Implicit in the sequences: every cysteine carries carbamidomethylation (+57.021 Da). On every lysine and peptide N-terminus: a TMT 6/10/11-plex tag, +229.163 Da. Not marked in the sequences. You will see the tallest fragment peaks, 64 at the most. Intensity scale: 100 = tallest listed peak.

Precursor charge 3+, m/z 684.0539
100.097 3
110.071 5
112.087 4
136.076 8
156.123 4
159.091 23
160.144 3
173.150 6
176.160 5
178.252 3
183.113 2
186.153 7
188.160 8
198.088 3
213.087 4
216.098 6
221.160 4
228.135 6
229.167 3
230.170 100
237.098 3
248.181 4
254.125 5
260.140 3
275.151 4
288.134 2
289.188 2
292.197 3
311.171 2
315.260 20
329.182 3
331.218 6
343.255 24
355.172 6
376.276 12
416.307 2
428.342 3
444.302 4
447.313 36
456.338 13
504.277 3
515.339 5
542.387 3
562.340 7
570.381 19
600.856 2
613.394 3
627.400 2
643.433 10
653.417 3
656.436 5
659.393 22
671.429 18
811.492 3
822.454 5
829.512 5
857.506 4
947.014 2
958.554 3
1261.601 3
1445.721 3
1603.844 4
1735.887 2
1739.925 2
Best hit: LLNTWTNRYPDAK (prob. 99%)
Elemental formula: C88[13C]8H150N22[15N]2O25
Theoretical neutral mass: 2049.1413 Da
Error: -0.7 ppm
Explained intensity: 75%
Protein's organism: Homo sapiens
Neutral mass: 2049.140 Da
Residues the ladder does not order: N7-R8
Ion assignments: 376.276 y1, 447.313 y2, 562.340 y3, 659.393 y4, 822.454 y5, 343.255 b1, 456.338 b2, 570.381 b3, 671.429 b4, 857.506 b5, 958.554 b6, 1603.844 b11, 653.417 b4-H2O, 315.260 a1, 428.342 a2, 542.387 a3, 643.433 a4, 829.512 a5, 198.088 internal-NT-H2O, 213.087 internal-PD, 216.098 internal-NT, 228.135 internal-LN, 260.140 internal-TW-CO, 288.134 internal-TW, 311.171 internal-LNT-H2O, 329.182 internal-LNT, 112.087 imm. R-NH3, 136.076 imm. Y, 159.091 imm. W, 230.170 whole tag

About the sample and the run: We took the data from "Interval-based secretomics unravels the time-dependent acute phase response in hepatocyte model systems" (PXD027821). The sample was obtained from Homo sapiens. Sample details: material: secretome (cell culture supernatant). Digest: trypsin. Tandem mass spectra were obtained on Q Exactive.